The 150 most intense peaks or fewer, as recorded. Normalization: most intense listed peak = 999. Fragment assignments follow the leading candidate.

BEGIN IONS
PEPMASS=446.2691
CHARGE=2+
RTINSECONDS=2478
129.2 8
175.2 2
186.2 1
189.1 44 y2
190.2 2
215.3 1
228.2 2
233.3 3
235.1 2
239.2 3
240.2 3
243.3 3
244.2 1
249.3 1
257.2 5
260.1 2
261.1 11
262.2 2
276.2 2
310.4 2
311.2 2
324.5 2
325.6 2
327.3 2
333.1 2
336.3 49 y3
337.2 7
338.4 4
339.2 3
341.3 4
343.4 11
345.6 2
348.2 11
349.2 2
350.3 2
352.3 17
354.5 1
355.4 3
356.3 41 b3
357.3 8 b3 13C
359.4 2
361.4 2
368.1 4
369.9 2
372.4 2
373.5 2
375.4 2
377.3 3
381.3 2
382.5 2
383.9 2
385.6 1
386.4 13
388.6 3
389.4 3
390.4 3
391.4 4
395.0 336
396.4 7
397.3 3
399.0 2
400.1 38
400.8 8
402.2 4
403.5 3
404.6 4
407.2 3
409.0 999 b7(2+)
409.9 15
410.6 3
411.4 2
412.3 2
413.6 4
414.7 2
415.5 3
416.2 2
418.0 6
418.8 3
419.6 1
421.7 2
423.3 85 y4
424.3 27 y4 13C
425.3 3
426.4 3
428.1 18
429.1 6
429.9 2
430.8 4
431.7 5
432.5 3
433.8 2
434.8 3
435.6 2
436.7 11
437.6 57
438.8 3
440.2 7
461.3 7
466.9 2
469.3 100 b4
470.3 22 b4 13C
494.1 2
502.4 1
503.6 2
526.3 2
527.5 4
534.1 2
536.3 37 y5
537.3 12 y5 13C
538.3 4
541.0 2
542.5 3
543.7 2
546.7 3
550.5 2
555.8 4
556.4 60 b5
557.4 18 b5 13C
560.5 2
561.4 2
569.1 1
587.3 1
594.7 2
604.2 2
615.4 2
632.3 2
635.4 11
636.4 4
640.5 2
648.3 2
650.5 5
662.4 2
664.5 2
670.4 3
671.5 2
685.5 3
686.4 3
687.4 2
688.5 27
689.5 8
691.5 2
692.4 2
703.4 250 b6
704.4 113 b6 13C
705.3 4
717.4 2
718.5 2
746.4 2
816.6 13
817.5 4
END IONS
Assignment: KQVLSFLG (almost certain, 99%)
Formula: C42H70N10O11 | Theoretical neutral mass: 890.5226 Da | Order not shown by the fragments: K1-V3

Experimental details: Recorded for this sample: run type: standard; material: synthetic tryptic peptide pool. Measured on Orbitrap Fusion ETD (CID). The fragment scans are low resolution (about ±0.5 m/z). The sample consists of synthetic peptides.